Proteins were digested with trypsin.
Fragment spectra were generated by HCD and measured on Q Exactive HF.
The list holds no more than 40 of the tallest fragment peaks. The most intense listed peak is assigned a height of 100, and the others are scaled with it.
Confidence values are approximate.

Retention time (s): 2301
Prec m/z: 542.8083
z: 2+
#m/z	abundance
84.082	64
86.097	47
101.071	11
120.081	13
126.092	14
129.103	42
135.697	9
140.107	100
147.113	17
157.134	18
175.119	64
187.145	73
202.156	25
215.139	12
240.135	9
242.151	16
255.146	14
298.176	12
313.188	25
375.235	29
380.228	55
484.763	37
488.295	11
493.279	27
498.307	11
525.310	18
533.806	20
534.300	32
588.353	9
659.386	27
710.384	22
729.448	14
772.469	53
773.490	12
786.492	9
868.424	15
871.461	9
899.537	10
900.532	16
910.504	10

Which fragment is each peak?
175.119  y1 +R
375.235  y3 +VT
380.228  y6^2 +IRD
493.279  y8^2 +PE
710.384  b6
910.504  b8 +VT
871.461  y7-NH3
484.763  y8-NH3^2
533.806  precursor-H2O^2
534.300  precursor-NH3^2
86.097  L/I immonium

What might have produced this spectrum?
VPEIRDVTR (98%)

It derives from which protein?
RuvB-like 2 (RUVBL2, Q9Y230), residues 10 to 18.

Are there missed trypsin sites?
1, located after R5.

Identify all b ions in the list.
b6 and b8.

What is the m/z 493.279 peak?
What appears at m/z 493.279 is y8^2, namely the last 8 residues (PEIRDVTR), charge 2+.